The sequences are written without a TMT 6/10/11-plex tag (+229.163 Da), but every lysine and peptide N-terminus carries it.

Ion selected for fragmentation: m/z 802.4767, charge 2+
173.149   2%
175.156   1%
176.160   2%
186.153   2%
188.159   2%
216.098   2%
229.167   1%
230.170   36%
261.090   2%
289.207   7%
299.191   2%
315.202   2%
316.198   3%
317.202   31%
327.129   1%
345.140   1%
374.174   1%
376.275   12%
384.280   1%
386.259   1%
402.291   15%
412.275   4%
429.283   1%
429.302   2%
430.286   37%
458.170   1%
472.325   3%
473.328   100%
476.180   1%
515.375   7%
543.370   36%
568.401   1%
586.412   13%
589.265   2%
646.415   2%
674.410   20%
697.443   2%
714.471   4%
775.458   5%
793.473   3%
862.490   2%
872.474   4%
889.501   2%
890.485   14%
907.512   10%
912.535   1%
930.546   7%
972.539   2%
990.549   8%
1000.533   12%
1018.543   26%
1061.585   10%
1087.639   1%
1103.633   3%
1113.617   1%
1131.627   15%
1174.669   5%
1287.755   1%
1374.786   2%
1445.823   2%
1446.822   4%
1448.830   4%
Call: SIIMESQLPK (99%)
Modifications: only the fixed ones | Molecular formula: C66[13C]8H128N14[15N]2O20S | Theoretical neutral mass: 1602.9421 Da | Mass error: -2.0 ppm | Bonds covered: 8 of 9 | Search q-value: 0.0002 | Observed mass: 1602.939 Da
Peaks accounted for: 216.10 is internal SQ | 230.17 is tag ion | 261.09 is internal ME | 289.21 is a1 | 317.20 is b1 | 327.13 is internal ESQ-H2O | 345.14 is internal ESQ | 374.17 is internal IME | 376.28 is y1 | 402.29 is a2 | 412.28 is b2-H2O | 430.29 is b2 | 473.33 is y2 | 476.18 is internal MESQ | 515.38 is a3 | 543.37 is b3 | 568.40 is y3-H2O | 586.41 is y3 | 646.42 is a4 | 674.41 is b4 | 697.44 is y4-NH3 | 714.47 is y4 | 793.47 is precursor-H2O^2 | 862.49 is a6 | 872.47 is b6-H2O | 890.49 is b6 | 912.54 is y6-H2O | 930.55 is y6 | 990.55 is a7 | 1000.53 is b7-H2O | 1018.54 is b7 | 1061.59 is y7 | 1103.63 is a8 | 1113.62 is b8-H2O | 1131.63 is b8 | 1174.67 is y8 | 1287.76 is y9

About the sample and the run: Taxonomy: Drosophila melanogaster. Sample conditions: run type: fraction series; strain: w1118; material: thorax (skeletal muscle), male; mixed conditions: age 1 week and 8 weeks; fraction: 1. The peptides result from digestion with trypsin. Acquired on Orbitrap Fusion with HCD.